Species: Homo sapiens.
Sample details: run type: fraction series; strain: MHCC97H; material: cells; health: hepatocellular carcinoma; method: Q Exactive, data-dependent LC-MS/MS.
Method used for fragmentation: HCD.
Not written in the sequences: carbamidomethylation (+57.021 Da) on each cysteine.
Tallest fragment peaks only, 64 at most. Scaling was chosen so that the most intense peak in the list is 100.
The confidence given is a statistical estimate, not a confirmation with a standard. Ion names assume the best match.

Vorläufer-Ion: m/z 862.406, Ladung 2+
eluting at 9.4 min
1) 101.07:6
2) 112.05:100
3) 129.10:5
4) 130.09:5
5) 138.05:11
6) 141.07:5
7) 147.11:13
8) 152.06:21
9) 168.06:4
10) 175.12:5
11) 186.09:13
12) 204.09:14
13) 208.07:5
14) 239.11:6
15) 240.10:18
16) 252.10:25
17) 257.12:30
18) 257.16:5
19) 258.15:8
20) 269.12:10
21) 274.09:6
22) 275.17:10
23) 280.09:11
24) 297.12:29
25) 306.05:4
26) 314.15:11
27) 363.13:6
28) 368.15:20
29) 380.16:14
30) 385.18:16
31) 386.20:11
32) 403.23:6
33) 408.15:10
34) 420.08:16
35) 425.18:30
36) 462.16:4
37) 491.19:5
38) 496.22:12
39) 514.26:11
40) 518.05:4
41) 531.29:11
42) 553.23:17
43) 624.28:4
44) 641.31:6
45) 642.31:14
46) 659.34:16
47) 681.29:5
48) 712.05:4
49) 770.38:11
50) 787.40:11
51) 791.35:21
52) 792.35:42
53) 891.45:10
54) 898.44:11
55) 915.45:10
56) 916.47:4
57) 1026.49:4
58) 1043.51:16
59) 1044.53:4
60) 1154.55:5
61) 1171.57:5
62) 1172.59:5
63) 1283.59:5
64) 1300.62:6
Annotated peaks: 101.07 (imm Q) | 129.10 (y1-18) | 130.09 (y1-17) | 141.07 (b2-18) | 147.11 (y1) | 257.16 (y2-18) | 258.15 (y2-17) | 275.17 (y2) | 385.18 (int QQQ) | 386.20 (y3-17) | 403.23 (y3) | 408.15 (b4-17) | 425.18 (b4) | 514.26 (y4-17) | 531.29 (y4) | 553.23 (b5) | 642.31 (y5-17) | 659.34 (y5) | 681.29 (b6) | 770.38 (y6-17) | 787.40 (y6) | 791.35 (b7-18) | 898.44 (y7-17) | 915.45 (y7) | 1026.49 (y8-17) | 1043.51 (y8) | 1154.55 (y9-17) | 1171.57 (y9)
Possible peptides:
  SAQ[+0.9840]HQQQQQQQQQK (confidence 60%)
  SAQHQ[+0.9840]QQQQQQQQK (confidence 40%)
Too few site-determining ions to place the modification firmly.
Neutral mass: 1722.797 Da